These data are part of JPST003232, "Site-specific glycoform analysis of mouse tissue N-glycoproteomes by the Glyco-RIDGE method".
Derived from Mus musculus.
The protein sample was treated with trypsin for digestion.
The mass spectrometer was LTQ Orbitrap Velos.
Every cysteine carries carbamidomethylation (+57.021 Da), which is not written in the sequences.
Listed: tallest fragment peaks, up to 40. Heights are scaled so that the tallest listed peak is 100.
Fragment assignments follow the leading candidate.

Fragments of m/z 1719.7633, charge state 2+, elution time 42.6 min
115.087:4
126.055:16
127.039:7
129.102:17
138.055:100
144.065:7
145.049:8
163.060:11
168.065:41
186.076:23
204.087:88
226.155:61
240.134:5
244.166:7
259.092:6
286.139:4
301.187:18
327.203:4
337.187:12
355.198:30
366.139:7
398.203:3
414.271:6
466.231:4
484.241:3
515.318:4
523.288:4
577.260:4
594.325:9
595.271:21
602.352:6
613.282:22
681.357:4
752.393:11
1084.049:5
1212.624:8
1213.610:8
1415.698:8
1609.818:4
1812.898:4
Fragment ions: none made
Top candidate: unidentified